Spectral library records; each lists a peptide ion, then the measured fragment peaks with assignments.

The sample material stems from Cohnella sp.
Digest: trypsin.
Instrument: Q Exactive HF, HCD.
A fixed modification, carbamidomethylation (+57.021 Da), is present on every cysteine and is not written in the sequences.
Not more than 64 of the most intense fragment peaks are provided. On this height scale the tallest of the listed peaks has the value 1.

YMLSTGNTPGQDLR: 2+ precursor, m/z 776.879
m=110.0716 i=0.047
m=129.1027 i=0.112
m=136.0759 i=0.242 immonium Y
m=143.1185 i=0.041
m=147.1131 i=0.047
m=171.1133 i=0.121
m=173.1293 i=0.049 LS-CO internal
m=175.1192 i=0.157 y1
m=178.0539 i=0.101
m=201.1236 i=0.093 LS internal
m=210.0258 i=0.112
m=212.1045 i=0.041
m=216.6542 i=0.074
m=217.1380 i=0.054
m=219.1133 i=0.324
m=267.1167 i=0.845 a2
m=284.1615 i=0.055
m=288.2036 i=0.413 y2
m=295.1118 i=1.000 b2
m=303.5282 i=0.105
m=314.1518 i=0.039 MLS-H2O internal
m=332.1641 i=0.045 MLS internal
m=345.1408 i=0.156
m=403.2332 i=0.050 y3
m=408.1975 i=0.163 b3
m=461.2024 i=0.041
m=477.2193 i=0.053 b4-H2O
m=495.2291 i=0.041 b4
m=520.7581 i=0.045 y10-H2O 2+
m=529.7678 i=0.042 y10 2+
m=555.2715 i=0.044
m=557.2626 i=0.035
m=564.2770 i=0.044 y11-H2O 2+
m=564.7700 i=0.061 y11-NH3 2+
m=588.3141 i=0.052 y5
m=620.8180 i=0.036 y12-H2O 2+
m=621.3195 i=0.043 y12-H2O 2+ isotope
m=629.8206 i=0.048 y12 2+
m=668.3364 i=0.051 y6-NH3
m=685.3637 i=0.879 y6
m=689.3228 i=0.034
m=742.3755 i=0.037
m=758.3929 i=0.104
m=759.3784 i=0.108
m=767.3708 i=0.048
m=767.8659 i=0.156 precursor-H2O 2+
m=768.3823 i=0.125
m=786.4100 i=0.209 y7
m=787.4243 i=0.052
m=868.3906 i=0.040 b8
m=900.4554 i=0.182 y8
m=940.4518 i=0.042 y9-NH3
m=957.4756 i=0.507 y9
m=973.0144 i=0.061
m=1040.5156 i=0.046 y10-H2O
m=1048.4650 i=0.036
m=1058.5256 i=0.441 y10
m=1109.5422 i=0.115
m=1127.5476 i=0.054 y11-H2O
m=1128.5272 i=0.068 y11-NH3
m=1145.2777 i=0.043
m=1145.5573 i=0.693 y11
m=1241.6051 i=0.058 y12-NH3
m=1258.6393 i=0.353 y12
How sure: high

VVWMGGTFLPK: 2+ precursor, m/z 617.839
m=101.0714 i=0.096
m=102.0553 i=0.103
m=110.0718 i=0.129
m=120.0813 i=0.353 immonium F
m=128.1073 i=0.166
m=129.1026 i=0.239 y1-H2O
m=130.0652 i=0.062
m=130.0866 i=0.093 y1-NH3
m=136.0755 i=0.216
m=143.1181 i=0.073
m=147.1132 i=0.214 y1
m=149.0712 i=0.115
m=157.1342 i=0.087
m=159.0919 i=1.000 immonium W
m=165.1391 i=0.092
m=170.0603 i=0.091
m=171.1135 i=0.078
m=171.1497 i=0.937 a2
m=175.1201 i=0.195
m=187.0873 i=0.064
m=187.1448 i=0.092
m=193.1335 i=0.080
m=195.1863 i=0.148
m=199.1451 i=0.406 b2
m=199.1804 i=0.302
m=201.1234 i=0.065
m=213.1416 i=0.184
m=215.1390 i=0.101
m=218.1003 i=0.089
m=223.1813 i=0.226
m=227.1754 i=0.068
m=229.1551 i=0.076
m=241.1365 i=0.320
m=243.1343 i=0.074
m=244.1662 i=0.583 y2
m=245.1322 i=0.106
m=251.1759 i=0.169
m=260.1971 i=0.109
m=269.1317 i=0.257
m=286.1535 i=0.084 VW internal
m=290.1313 i=0.198
m=303.5052 i=0.243
m=357.2490 i=0.108 y3
m=358.2162 i=0.158
m=363.1653 i=0.075 GGTF internal
m=385.2240 i=0.220 b3
m=458.2393 i=0.076
m=476.2539 i=0.069
m=495.2564 i=0.091
m=504.3187 i=0.075 y4
m=510.2518 i=0.255 y9-NH3 2+
m=556.2883 i=0.104
m=612.3178 i=0.077
m=637.3331 i=0.064
m=662.3859 i=0.074 y6
m=719.4092 i=0.732 y7
m=750.4141 i=0.069
m=756.3822 i=0.112
m=805.8932 i=0.067
m=850.4484 i=0.490 y8
m=879.4605 i=0.088
m=966.4752 i=0.342
m=1007.5232 i=0.176
m=1036.5309 i=0.540 y9
How sure: high

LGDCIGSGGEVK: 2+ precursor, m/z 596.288
m=110.0720 i=0.074
m=129.1024 i=0.426 y1-H2O
m=130.0862 i=0.126 y1-NH3
m=133.0426 i=0.071 immonium C(cam)
m=134.9937 i=0.109
m=136.0759 i=0.244
m=141.0669 i=0.073
m=143.1179 i=0.079 a2
m=147.1134 i=0.265 y1
m=150.9527 i=0.061
m=155.0834 i=0.055
m=160.0432 i=0.185
m=167.0001 i=0.064
m=169.0974 i=0.060
m=169.1344 i=0.122
m=171.1132 i=0.260 b2
m=175.1195 i=0.124
m=178.0539 i=0.132
m=197.1291 i=0.088
m=209.0930 i=0.066
m=210.0255 i=1.000
m=217.0776 i=0.133
m=217.1013 i=0.109
m=225.1250 i=0.083
m=229.1194 i=0.057
m=237.7840 i=0.058
m=246.1821 i=0.092 y2
m=276.0181 i=0.403
m=276.0648 i=0.103
m=286.1401 i=0.202 b3
m=294.0290 i=0.139
m=303.5245 i=0.295
m=333.0868 i=0.121 GDC internal
m=355.1583 i=0.071
m=385.1609 i=0.069
m=418.1763 i=0.058 a4
m=438.2048 i=0.057
m=446.1691 i=0.176 b4
m=446.2331 i=0.071
m=455.7103 i=0.059
m=489.2679 i=0.080 y5
m=531.2616 i=0.088
m=576.3004 i=0.089 y6
m=577.7882 i=0.077
m=578.2264 i=0.080
m=586.7972 i=0.106
m=587.2900 i=0.192
m=587.7686 i=0.091
m=633.3198 i=0.890 y7
m=664.3705 i=0.213
m=688.3660 i=0.116
m=735.3794 i=0.077
m=746.4050 i=0.260 y8
m=796.3715 i=0.086
m=889.4316 i=0.074
m=906.4390 i=0.125 y9
m=968.4766 i=0.104
m=1021.4658 i=0.105 y10
m=1078.4791 i=0.324 y11
How sure: high

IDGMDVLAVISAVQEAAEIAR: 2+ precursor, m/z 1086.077
m=127.1732 i=0.042
m=139.7374 i=0.040
m=175.1193 i=0.095 y1
m=184.0741 i=0.059
m=246.1569 i=0.141 y2
m=284.1976 i=0.049 VLA internal
m=286.1404 i=0.107 b3
m=303.5027 i=0.217
m=303.5450 i=0.048
m=304.0971 i=0.065 DGM internal
m=359.2416 i=0.105 y3
m=375.1685 i=0.044
m=399.2234 i=0.078 DVLA internal
m=403.1615 i=0.057
m=419.1232 i=0.179 DGMD internal
m=488.2803 i=0.101 y4
m=490.1975 i=0.060
m=498.2941 i=0.060
m=514.1973 i=0.088 b5-H2O
m=516.2513 i=0.113
m=518.1929 i=0.298
m=532.2036 i=0.192 b5
m=533.2150 i=0.041
m=555.2802 i=0.039
m=559.3196 i=0.082 y5
m=585.2595 i=0.042
m=586.2579 i=0.088
m=587.2816 i=0.080
m=603.2757 i=0.092
m=613.2682 i=0.096 b6-H2O
m=630.3611 i=0.134 y6
m=631.2706 i=0.336 b6
m=632.2825 i=0.096
m=674.3217 i=0.040
m=684.3156 i=0.085
m=686.3587 i=0.038
m=699.3375 i=0.061
m=702.3132 i=0.319
m=716.3555 i=0.061
m=744.3591 i=0.103 b7
m=759.4024 i=0.115 y7
m=770.3812 i=0.056
m=783.3737 i=0.039
m=787.4017 i=0.057 a8
m=799.4351 i=0.050
m=801.3793 i=0.215
m=815.4004 i=0.235 b8
m=869.4530 i=0.061 y8-H2O
m=887.4584 i=0.307 y8
m=896.4550 i=0.047 b9-H2O
m=914.4653 i=0.213 b9
m=986.5280 i=0.335 y9
m=988.5232 i=0.058
m=1027.5508 i=0.053 b10
m=1057.5659 i=0.359 y10
m=1144.5941 i=0.986 y11
m=1257.6816 i=1.000 y12
m=1356.7448 i=0.582 y13
m=1427.7838 i=0.630 y14
m=1540.8783 i=0.399 y15
m=1544.9104 i=0.046
m=1639.9424 i=0.056 y16
m=1640.9180 i=0.072
m=1754.9716 i=0.067 y17
How sure: high